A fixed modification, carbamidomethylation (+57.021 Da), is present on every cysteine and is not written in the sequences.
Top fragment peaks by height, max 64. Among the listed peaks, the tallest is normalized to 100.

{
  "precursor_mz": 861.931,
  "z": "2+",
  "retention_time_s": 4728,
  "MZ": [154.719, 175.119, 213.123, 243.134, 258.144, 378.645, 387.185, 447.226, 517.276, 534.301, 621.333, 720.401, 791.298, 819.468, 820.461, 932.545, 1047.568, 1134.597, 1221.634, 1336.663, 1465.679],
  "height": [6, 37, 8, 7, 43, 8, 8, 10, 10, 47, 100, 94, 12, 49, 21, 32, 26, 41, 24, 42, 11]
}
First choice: SGLEDSSDLVVSPYVR [99%]
Modified residues: none
Calculated monoisotopic mass: 1721.8472 Da
Explained intensity: 90%
Bond coverage: 11 of 15
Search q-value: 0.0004
Measured neutral mass: 1721.847 Da
Order not fixed by the main ion series: S1-L3, P13-V15
Fragment ions: 621.333 is y5, 720.401 is y6, 819.468 is y7, 534.301 is y4, 258.144 is b3, 1336.663 is y12, 1134.597 is y10, 175.119 is y1, 932.545 is y8, 1047.568 is y9, 1221.634 is y11, 791.298 is b8, 517.276 is y4-NH3, 387.185 is b4, 243.134 is int(LE)

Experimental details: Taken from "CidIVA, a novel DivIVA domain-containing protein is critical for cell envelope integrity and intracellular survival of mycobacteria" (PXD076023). The sample: organism: Mycobacterium smegmatis; material: cell lysate immunoprecipitate; treatment: anti-FLAG pull-down; time: 12 h growth. Enzyme used for proteolysis: trypsin. Instrument and fragmentation method: orbitrap, HCD.